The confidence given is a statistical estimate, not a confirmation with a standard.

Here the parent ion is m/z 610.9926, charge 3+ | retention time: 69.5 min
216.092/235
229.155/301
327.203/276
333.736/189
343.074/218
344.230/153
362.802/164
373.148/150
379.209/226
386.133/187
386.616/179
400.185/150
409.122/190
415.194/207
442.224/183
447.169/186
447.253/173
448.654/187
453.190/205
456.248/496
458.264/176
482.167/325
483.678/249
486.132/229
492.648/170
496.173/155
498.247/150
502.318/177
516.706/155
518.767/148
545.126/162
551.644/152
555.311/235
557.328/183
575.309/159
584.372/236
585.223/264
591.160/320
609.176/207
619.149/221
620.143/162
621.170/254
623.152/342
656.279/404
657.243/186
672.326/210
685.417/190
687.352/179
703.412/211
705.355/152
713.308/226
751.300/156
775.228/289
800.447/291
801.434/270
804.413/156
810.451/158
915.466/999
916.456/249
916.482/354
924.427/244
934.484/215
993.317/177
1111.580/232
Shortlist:
1. LVNEVFTIDDTLQT[-18.0106]LK | 35%
Observed mass: 1829.956 Da
Marked peaks: 584.372 is y5 | 685.417 is y6 | 800.447 is y7 | 915.466 is y8 | 327.203 is b3 | 456.248 is b4 | 555.311 is b5 | 1111.580 is y10-H2O | 442.224 is VNEV internal

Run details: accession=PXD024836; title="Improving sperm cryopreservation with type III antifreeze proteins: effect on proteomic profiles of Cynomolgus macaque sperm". Experimental condition: organism: Macaca fascicularis; material: sperm. Enzyme used for proteolysis: trypsin. The mass spectrometer used for acquisition was timsTOF Pro.